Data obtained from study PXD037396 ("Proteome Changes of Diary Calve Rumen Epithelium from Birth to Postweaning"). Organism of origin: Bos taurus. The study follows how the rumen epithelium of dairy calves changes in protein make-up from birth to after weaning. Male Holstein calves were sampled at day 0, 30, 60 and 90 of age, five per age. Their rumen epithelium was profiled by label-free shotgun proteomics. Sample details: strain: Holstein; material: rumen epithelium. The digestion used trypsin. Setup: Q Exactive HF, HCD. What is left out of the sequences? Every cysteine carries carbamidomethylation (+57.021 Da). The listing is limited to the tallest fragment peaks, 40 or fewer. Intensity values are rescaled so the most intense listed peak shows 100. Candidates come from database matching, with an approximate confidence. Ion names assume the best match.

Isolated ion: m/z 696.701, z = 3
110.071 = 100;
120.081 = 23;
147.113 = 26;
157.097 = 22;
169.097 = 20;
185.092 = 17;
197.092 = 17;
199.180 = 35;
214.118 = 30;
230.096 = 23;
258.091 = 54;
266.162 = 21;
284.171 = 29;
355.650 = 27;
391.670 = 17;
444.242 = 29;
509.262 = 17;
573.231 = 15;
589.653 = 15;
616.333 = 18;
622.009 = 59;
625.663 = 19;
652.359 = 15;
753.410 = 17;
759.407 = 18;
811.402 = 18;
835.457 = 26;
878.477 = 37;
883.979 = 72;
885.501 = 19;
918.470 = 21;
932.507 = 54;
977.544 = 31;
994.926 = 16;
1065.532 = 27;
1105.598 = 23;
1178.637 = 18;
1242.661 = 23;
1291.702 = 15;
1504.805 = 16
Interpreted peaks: 147.113 y1 +K; 652.359 y5; 918.470 y7 +HE; 1065.532 y8 +F; 1178.637 y9 +L; 1291.702 y10 +I; 1504.805 y13 +GGV; 625.663 y16³⁺ +PCI; 214.118 b2 +VN; 197.092 b2-NH3; 110.071 immonium H; 120.081 immonium F
Best candidate: VNPCIGGVILFHETLYQK
Reliability: good, 90%
Calculated mass: 2087.0874 Da
Cleavages seen: 8 of 17
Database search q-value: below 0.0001
Order taken from the database: V1-N2, P3-I5, G6-V8, H12-E13, T14-Q17